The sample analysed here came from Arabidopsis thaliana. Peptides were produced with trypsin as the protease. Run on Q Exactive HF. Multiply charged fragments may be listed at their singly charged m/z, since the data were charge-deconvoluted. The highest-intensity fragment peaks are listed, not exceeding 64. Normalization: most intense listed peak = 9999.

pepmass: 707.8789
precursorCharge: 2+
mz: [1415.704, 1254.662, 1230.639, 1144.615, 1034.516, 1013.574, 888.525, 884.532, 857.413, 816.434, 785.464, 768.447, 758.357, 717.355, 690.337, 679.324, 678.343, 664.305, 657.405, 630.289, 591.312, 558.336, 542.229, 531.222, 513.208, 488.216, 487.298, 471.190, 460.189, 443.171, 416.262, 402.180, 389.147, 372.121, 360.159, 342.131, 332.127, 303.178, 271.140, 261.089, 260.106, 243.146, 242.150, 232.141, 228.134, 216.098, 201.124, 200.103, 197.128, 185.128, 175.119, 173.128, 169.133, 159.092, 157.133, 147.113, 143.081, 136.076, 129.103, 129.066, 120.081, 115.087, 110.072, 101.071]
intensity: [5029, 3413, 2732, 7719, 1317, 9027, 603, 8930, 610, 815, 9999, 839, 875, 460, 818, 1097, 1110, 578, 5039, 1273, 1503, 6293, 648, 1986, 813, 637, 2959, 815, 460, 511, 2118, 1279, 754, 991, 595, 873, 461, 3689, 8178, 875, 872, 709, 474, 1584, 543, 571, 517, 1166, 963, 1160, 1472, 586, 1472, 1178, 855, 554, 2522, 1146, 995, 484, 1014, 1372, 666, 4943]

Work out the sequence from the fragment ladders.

In neutral form, the 2+ precursor at m/z 707.8789 has a mass of 1413.743 Da.

The y ladder begins at 19.018 (water plus a proton) and is read from the C-terminus:
y1 175.119: +156.101 = R
y2 232.141: +57.022 = G
y3 303.178: +71.037 = A
y4 416.262: +113.084 = L/I
y5 487.298: +71.036 = A
y6 558.336: +71.038 = A
y7 657.405: +99.069 = V
y8 785.464: +128.059 = Q
y9 884.532: +99.068 = V
y10 1013.574: +129.042 = E
y11 1144.615: +131.041 = M
Subtract the last y ion from the whole peptide (MH+): 270.14 = possibly N + R (order not shown)

b series, reading in from the N-terminus, initial value a proton (1.007):
b2 143.081: +142.074 = perhaps A + A
b3 271.140: +128.059 = Q
b4 402.180: +131.040 = M
b5 531.222: +129.042 = E
b6 630.289: +99.067 = V
b7 758.357: +128.068 = Q
b8 857.413: +99.056 = V

Together the steps give (142.074 Da)QMEVQVAALAGR, with each open stretch written as its mass. Mass does not tell L from I, so L stands for either.

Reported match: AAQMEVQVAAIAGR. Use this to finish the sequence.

- AA: calculated 142.074, observed 142.074
Total: 1413.740 Da calculated, 1413.743 Da from the precursor.

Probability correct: 0.99
Marked peaks:
  101.071 immonium Q
  115.087 a2
  129.066 AG internal
  143.081 b2
  157.133 AI-CO internal
  175.119 y1
  185.128 AI internal
  200.103 AQ internal
  228.134 VQ internal
  232.141 y2
  242.150 VAA internal
  243.146 a3
  260.106 QM internal
  261.089 ME internal
  271.140 b3
  303.178 y3
  360.159 MEV internal
  389.147 QME internal
  402.180 b4
  416.262 y4
  460.189 AQME internal
  487.298 y5
  488.216 QMEV internal
  513.208 b5-H2O
  531.222 b5
  558.336 y6
  630.289 b6
  657.405 y7
  758.357 b7
  785.464 y8
  857.413 b8
  884.532 y9
  1013.574 y10
  1144.615 y11
  1254.662 y12-H2O